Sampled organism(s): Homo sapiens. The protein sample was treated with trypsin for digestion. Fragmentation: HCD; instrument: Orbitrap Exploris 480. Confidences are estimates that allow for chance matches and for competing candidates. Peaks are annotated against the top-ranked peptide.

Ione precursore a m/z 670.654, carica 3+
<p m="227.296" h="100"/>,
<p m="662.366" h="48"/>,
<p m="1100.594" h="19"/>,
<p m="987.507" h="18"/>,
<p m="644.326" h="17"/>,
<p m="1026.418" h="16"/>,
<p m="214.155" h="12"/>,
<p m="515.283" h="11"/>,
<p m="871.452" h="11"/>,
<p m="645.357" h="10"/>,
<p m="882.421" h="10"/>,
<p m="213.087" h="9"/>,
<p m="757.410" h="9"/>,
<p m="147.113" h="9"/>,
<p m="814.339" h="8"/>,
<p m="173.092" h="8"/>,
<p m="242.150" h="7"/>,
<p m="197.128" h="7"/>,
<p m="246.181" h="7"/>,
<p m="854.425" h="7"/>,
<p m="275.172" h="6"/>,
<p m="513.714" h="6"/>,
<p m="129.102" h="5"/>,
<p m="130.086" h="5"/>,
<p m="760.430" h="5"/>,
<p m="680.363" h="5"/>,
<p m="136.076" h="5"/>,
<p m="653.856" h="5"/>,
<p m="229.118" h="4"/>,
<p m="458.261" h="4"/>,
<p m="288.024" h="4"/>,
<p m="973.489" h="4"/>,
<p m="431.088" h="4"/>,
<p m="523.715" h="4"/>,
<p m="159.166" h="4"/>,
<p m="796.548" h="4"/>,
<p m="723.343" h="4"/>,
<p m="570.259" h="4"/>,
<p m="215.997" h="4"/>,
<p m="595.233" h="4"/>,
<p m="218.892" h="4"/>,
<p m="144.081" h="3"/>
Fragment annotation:
* 129.10 = y1-H2O
* 130.09 = y1-NH3
* 147.11 = y1
* 229.12 = b2
* 246.18 = y2
* 458.26 = y4
* 513.71 = b9^2
* 515.28 = y5
* 570.26 = b10^2
* 644.33 = y6
* 757.41 = y7
* 814.34 = b7
* 854.43 = y8-NH3
* 871.45 = y8
* 882.42 = y16-H2O^2
* 1026.42 = b9
Top hit: LDVHM[+15.9949]DSPDINIEGPDVK
Posterior probability: 0.95
Lower-ranked matches: none
Modifications: oxidation on M5
Chemical formula: C85H136N22O32S
Explained intensity: 31%
Backbone bonds with an ion: 10 of 17
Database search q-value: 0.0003
From protein: Neuroblast differentiation-associated protein AHNAK (AHNAK, Q09666)
Taxon: Homo sapiens